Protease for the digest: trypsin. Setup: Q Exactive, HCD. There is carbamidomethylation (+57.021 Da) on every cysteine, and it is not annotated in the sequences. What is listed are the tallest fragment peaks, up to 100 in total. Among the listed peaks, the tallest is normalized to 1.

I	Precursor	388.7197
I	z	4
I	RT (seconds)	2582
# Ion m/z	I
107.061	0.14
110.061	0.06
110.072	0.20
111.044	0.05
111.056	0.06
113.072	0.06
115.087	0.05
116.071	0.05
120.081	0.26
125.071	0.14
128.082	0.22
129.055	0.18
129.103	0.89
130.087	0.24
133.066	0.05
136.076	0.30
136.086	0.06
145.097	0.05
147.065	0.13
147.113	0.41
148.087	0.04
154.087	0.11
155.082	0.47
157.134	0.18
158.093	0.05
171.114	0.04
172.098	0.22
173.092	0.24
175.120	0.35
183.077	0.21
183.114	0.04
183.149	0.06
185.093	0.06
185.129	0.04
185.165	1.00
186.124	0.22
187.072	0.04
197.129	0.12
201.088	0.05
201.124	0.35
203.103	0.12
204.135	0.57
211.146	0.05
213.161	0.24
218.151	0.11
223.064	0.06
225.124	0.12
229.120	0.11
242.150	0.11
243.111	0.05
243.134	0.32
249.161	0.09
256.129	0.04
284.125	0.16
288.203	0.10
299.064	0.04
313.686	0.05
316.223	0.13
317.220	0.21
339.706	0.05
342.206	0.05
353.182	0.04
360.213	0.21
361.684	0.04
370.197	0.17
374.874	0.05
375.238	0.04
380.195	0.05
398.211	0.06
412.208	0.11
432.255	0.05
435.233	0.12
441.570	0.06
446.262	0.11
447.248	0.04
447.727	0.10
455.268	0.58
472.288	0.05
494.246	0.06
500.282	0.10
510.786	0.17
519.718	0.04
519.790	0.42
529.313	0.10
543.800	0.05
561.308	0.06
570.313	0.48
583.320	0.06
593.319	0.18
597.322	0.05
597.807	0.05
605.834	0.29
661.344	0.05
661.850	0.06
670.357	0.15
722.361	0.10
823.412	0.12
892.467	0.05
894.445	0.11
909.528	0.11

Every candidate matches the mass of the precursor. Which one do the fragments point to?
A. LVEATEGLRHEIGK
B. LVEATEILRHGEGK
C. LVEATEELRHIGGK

Which one? A, LVEATEGLRHEIGK.

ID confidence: almost certain, 99%
Peak labels: 110.072 H immonium | 129.103 y1-H2O+ | 130.087 y1-NH3+ | 147.113 y1+ | 185.165 a2+ | 186.124 y2-H2O+ | 204.135 y2+ | 213.161 b2+ | 317.220 y3+ | 342.206 b3+ | 380.195 internal HEI | 446.262 y4+ | 455.268 y8++ | 510.786 y9-H2O++ | 519.790 y9++ | 561.308 y10-H2O++ | 570.313 y10++ | 583.320 y5+ | 597.322 y11-NH3++ | 605.834 y11++ | 661.344 y12-H2O++ | 661.850 y12-NH3++ | 670.357 y12++ | 909.528 y8+